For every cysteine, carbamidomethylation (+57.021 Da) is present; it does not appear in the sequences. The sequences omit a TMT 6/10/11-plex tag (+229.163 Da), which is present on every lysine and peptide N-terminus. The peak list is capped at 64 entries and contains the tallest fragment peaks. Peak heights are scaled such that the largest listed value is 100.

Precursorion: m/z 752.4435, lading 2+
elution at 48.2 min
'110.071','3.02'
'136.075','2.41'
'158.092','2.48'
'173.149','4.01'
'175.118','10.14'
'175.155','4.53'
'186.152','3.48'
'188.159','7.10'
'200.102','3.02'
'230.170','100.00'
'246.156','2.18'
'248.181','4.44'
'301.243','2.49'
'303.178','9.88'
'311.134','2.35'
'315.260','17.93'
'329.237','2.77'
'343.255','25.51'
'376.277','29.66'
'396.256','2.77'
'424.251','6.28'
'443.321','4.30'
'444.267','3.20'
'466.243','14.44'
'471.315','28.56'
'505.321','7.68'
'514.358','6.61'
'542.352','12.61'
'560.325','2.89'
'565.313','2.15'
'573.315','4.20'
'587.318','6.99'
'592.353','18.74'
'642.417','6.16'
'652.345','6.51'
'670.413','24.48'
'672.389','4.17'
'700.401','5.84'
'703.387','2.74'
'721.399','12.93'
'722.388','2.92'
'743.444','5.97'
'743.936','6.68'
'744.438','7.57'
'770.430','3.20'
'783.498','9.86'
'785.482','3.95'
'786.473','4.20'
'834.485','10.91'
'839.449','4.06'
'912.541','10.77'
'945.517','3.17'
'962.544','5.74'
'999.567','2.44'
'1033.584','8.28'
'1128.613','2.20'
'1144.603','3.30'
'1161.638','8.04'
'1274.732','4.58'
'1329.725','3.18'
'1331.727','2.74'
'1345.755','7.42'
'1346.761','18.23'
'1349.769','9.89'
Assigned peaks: 376.277 (y1), 505.321 (y2), 592.353 (y3), 721.399 (y4), 834.485 (y5), 962.544 (y6), 1033.584 (y7), 1161.638 (y8), 343.255 (b1), 471.315 (b2), 542.352 (b3), 670.413 (b4), 783.498 (b5), 912.541 (b6), 999.567 (b7), 1128.613 (b8), 703.387 (y4-H2O), 945.517 (y6-NH3), 1144.603 (y8-NH3), 315.260 (a1), 443.321 (a2), 514.358 (a3), 642.417 (a4), 743.444 (p-H2O++), 743.936 (p-NH3++), 200.102 (internal QA), 230.170 (intact tag), 744.438 (p-NH3++ isotope)
Candidates, best first:
- LQAQLESEK, near certain
Mods: only the fixed ones
Theoretical neutral mass: 1502.8710 Da
From protein: TATA element modulatory factor (Tmf1, B9EKI3)
Location: 843-851
Measured neutral mass: 1502.872 Da
Order not shown by the fragments: none

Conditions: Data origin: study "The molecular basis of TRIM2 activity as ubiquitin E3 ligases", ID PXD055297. Species in the dataset: Homo sapiens and Mus musculus. enzyme=trypsin. The technique used to fragment the peptides was HCD.